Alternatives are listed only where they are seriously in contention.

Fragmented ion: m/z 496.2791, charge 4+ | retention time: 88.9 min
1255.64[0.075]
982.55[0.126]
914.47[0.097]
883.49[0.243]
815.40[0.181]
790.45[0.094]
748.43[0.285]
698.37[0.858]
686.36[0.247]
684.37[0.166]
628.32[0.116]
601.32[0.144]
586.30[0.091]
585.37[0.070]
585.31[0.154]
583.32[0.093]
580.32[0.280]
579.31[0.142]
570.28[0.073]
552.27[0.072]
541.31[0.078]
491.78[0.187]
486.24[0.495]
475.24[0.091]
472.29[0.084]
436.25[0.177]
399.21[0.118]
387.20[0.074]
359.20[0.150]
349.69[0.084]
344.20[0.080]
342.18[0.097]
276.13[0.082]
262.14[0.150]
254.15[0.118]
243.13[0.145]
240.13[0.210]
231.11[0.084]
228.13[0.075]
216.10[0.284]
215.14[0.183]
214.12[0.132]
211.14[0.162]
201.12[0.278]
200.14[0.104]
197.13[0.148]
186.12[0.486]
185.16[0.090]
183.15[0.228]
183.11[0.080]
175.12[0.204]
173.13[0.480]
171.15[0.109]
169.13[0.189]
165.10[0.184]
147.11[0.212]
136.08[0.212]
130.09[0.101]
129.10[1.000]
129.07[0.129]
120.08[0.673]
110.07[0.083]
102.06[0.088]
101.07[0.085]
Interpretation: EKPVFQATVVGKPPLEDK - 90%
PTMs: none
Molecular formula: C91H148N22O27
Theoretical neutral mass: 1981.0884 Da
Intensity explained: 39%
Cleavages seen: 7 of 17
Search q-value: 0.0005
Residues the ladder does not order: E1-T8, G11-K12, P14-E16
Peaks accounted for:
ion	m/z
Q immonium	101.07
a1	102.06
F immonium	120.08
y1-H2O	129.10
y1-NH3	130.09
y1	147.11
b2-H2O	240.13
y2	262.14
internal PVF	344.20
y6(2+)	349.69
b4-H2O	436.25
internal KPVF	472.29
y9(2+)	491.78
y10(2+)	541.31
internal PPLED	552.27
b5-H2O	583.32
y5	601.32
y6	698.37
y8	883.49
y9	982.55

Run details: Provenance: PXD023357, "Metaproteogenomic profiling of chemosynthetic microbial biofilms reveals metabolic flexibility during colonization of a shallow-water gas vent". Sample details: organism: microbial mat metagenome (Epsilon- and Gammaproteobacteria); material: filamentous microbial biofilm; setting: shallow-water marine gas vent, about 3 m depth; extract: total protein, Laemmli buffer and urea, in-gel trypsin digest; method: label-free nanoLC-MS/MS, C18, Q Exactive HF, data-dependent acquisition. Proteins were subjected to digestion with trypsin.